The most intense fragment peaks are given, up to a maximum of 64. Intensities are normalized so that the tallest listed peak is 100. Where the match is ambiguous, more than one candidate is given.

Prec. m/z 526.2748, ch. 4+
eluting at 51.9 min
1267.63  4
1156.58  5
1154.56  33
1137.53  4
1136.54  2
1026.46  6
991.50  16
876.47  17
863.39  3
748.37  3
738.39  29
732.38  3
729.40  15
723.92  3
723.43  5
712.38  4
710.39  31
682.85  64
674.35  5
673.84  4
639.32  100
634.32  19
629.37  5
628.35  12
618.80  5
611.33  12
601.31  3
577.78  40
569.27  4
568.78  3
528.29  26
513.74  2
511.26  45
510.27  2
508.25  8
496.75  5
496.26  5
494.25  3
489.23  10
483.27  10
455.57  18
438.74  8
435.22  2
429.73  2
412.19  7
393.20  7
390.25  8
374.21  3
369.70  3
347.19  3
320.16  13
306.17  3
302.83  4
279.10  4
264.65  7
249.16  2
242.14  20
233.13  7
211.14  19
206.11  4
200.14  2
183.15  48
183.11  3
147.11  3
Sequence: [-17.0265]-QGRSVQVPIYDFTTHSRK
Certainty: 99%
Modified residues: cyclisation to pyroglutamate on the N-terminus
Elemental formula: C93H144N28O28
Explained intensity: 80%
Cleavages seen: 12 of 17
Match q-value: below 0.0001
Order taken from the database: Q1-S4, T14-H15, S16-R17
Peak assignments: y1 = 147.11, y3 = 390.25, y5 = 628.35, y6 = 729.40, y7 = 876.47, y7^2 = 438.74, y8 = 991.50, y8^2 = 496.26, y9 = 1154.56, y9^2 = 577.78, y10 = 1267.63, y10^2 = 634.32, y11^2 = 682.85, y11^3 = 455.57, y12^2 = 732.38, b4 = 412.19, b5 = 511.26, b6 = 639.32, b6^2 = 320.16, b7 = 738.39, b7^2 = 369.70, y4-NH3 = 510.27, y5-NH3 = 611.33, y5-NH3^2 = 306.17, y7-H2O^2 = 429.73, y9-H2O = 1136.54, y9-NH3 = 1137.53, y9-H2O^2 = 568.78, y9-NH3^2 = 569.27, y11-H2O^2 = 673.84, a5 = 483.27, a7 = 710.39, internal PI-CO = 183.15, internal PI = 211.14, internal YD = 279.10, internal PIY = 374.21, internal PIYD = 489.23

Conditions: Sample origin: Mus musculus. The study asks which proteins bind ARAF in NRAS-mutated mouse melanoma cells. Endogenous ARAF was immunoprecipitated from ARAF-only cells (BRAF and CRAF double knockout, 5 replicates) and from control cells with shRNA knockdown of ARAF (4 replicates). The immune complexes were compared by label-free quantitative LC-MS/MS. Sample details: strain: NRAS-mutated mouse melanoma cells; material: cultured melanoma cells; medium: HAM F-12 with 10% fetal bovine serum; extract: anti-ARAF immunoprecipitation, on-bead tryptic digest. Proteolysis: trypsin. The peptide ions were fragmented by HCD; the mass spectrometer was Q Exactive HF-X.